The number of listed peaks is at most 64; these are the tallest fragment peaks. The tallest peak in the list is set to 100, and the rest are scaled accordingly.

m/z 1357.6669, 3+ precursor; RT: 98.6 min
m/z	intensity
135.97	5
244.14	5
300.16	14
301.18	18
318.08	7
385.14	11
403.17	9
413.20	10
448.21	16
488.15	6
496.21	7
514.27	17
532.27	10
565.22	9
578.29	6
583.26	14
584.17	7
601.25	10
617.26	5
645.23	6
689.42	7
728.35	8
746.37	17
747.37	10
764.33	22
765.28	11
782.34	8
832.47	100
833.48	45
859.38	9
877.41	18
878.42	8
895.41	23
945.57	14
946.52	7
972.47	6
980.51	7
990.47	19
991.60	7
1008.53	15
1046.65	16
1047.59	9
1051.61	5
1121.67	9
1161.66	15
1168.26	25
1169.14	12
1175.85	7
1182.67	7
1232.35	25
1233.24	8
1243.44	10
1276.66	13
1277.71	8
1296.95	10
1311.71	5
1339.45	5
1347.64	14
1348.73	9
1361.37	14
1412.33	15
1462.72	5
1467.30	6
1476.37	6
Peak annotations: 244.14 is y2 +PK; 301.18 is y3 +G; 448.21 is y4 +F; 832.47 is y8; 945.57 is y9 +L; 1046.65 is y10 +T; 1161.66 is y11 +D; 1276.66 is y12 +D; 1347.64 is y13 +A; 1168.26 is y23++; 1361.37 is y26++ +EEK; 318.08 is b3 +EST; 532.27 is b5 +LT; 782.34 is b7 +SY; 895.41 is b8 +I; 1008.53 is b9 +I; 1121.67 is b10 +L; 300.16 is b3-H2O; 413.20 is b4-H2O; 514.27 is b5-H2O; 601.25 is b6-H2O; 764.33 is b7-H2O; 877.41 is b8-H2O; 990.47 is b9-H2O; 980.51 is a9; 1232.35 is y24++ or b23-H2O++; 135.97 is Y immonium; 765.28 is b7-H2O 13C; 833.48 is y8 13C; 878.42 is b8-H2O 13C; 946.52 is y9 13C; 991.60 is b9-H2O 13C; 1047.59 is y10 13C; 1277.71 is y12 13C; 1348.73 is y13 13C
Match: ESTLTSYIILQTEEKPSSLSTDGQDADDTLPSSIFGPK
How sure: very strong
Modifications: none | Elemental formula: C176H280N42O68 | Theoretical neutral mass: 4069.9743 Da | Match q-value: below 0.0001 | Organism: Mus musculus | Measured neutral mass: 4069.979 Da

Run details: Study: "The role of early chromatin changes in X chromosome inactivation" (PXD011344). This one is from Mus musculus. Experimental condition: strain: TX1072 female embryonic stem cell line or derived clone; material: embryonic stem cell nuclear extract; extract: anti-FLAG immunoprecipitation, on-bead digest. Proteins were subjected to digestion with trypsin. The spectra come from Orbitrap Fusion, and fragmentation was by HCD. Fragment tolerance: 0.5 m/z.